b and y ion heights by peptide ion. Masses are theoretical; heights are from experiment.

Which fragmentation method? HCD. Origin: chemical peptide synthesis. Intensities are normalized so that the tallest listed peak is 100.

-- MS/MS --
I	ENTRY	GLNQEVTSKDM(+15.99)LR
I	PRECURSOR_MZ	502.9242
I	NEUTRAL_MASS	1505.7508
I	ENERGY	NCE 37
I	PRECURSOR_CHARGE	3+
Peak m/z	Abundance	ion
171.113	79	b2
175.119	45	y1
275.636	1	y4²⁺
285.156	13	b3
288.203	18	y2
339.684	26	y5²⁺
383.200	53	y6²⁺
413.214	11	b4
433.724	99	y7²⁺
435.238	41	y3
483.258	53	y8²⁺
542.257	3	b5
547.779	26	y9²⁺
550.265	87	y4
611.808	10	y10²⁺
668.830	22	y11²⁺
678.360	38	y5
765.392	65	y6
866.440	100	y7
965.508	39	y8
1094.551	21	y9

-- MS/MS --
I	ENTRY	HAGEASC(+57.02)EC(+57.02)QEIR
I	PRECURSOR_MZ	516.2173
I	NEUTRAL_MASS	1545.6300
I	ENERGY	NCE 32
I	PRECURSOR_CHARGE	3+
Peak m/z	Abundance	ion
175.119	51	y1
209.103	18	b2
233.606	6	b5²⁺
266.125	4	b3
273.156	6	y4²⁺
277.122	11	b6²⁺
288.203	32	y2
353.171	16	y5²⁺
395.167	30	b4
417.246	33	y3
421.659	9	b8²⁺
466.204	62	b5
497.708	12	y7²⁺
545.304	57	y4
553.237	54	b6
705.335	100	y5
713.267	31	b7
834.377	68	y6
842.310	24	b8
994.408	12	y7

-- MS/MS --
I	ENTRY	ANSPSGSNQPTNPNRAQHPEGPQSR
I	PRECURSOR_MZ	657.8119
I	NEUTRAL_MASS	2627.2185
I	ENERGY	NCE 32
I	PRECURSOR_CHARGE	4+
Peak m/z	Abundance	ion
186.087	38	b2
273.119	17	b3
385.693	28	y7²⁺
454.223	8	y8²⁺
544.284	8	y5
595.963	26	y16³⁺
676.663	14	y18³⁺
705.674	11	y19³⁺
724.681	33	y20³⁺
737.369	17	y13²⁺
753.692	61	y21³⁺
770.379	14	y7
786.043	100	y22³⁺
794.390	20	y14²⁺
815.053	20	y23³⁺
893.441	45	y16²⁺

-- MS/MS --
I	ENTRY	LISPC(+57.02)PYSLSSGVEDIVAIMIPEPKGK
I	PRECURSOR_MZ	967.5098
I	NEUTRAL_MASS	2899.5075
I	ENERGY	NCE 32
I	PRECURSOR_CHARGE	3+
Peak m/z	Abundance	ion
147.113	2	y1
204.134	6	y2
227.175	31	b2
314.207	17	b3
328.192	3	y6²⁺
332.229	2	y3
429.282	44	y4
506.797	2	y9²⁺
542.315	4	y10²⁺
558.325	2	y5
571.291	12	b5
591.849	3	y11²⁺
648.391	1	y12²⁺
655.377	100	y6
705.905	1	y13²⁺
768.461	33	y7
831.407	8	b7
899.502	40	y8
918.439	6	b8
935.503	3	y18²⁺
992.045	1	y19²⁺
1012.586	26	y9
1031.523	6	b9
1083.623	34	y10
1117.093	2	y21²⁺
1118.555	4	b10
1165.619	20	y22²⁺
1182.692	19	y11
1205.587	2	b11
1245.635	4	y23²⁺
1262.609	4	b12
1294.161	9	y24²⁺
1337.677	7	y25²⁺
1361.677	2	b13
1410.802	3	y13
1539.845	3	y14
1605.746	7	b15

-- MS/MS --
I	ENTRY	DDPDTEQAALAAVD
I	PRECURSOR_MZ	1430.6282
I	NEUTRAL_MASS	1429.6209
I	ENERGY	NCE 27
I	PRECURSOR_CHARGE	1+
Peak m/z	Abundance	ion
673.231	18	b6
801.290	19	b7
872.327	45	b8
943.364	100	b9
1056.448	65	b10
1127.485	53	b11
1198.522	36	b12

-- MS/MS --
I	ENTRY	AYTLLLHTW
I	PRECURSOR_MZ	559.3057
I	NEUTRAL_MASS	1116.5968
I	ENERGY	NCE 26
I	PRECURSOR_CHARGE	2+
Peak m/z	Abundance	ion
205.097	11	y1
235.108	49	b2
306.145	16	y2
335.190	1	y5²⁺
336.155	33	b3
391.732	2	y6²⁺
442.255	10	y7²⁺
443.204	28	y3
449.239	9	b4
457.261	2	b8²⁺
523.787	5	y8²⁺
556.288	36	y4
562.324	7	b5
669.372	60	y5
675.408	3	b6
782.456	42	y6
812.466	4	b7
883.504	100	y7
913.514	6	b8
1046.567	2	y8

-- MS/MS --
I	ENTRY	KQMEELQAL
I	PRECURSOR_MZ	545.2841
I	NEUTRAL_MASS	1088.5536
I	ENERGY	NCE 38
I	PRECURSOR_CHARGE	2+
Peak m/z	Abundance	ion
132.102	86	y1
203.139	50	y2
257.161	15	b2
259.126	2	b4²⁺
323.647	4	b5²⁺
331.198	2	y3
388.201	14	b3
517.244	16	b4
646.286	100	b5
759.371	46	b6
887.429	14	b7
958.466	2	b8

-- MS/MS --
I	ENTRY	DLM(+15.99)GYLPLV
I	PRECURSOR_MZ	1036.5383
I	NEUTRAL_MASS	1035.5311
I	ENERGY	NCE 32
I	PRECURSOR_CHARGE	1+
Peak m/z	Abundance	ion
229.118	5	b2
231.170	13	y2
328.223	73	y3
376.154	36	b3
433.175	86	b4
441.307	38	y4
596.238	100	b5
709.323	23	b6
806.375	5	b7
919.459	1	b8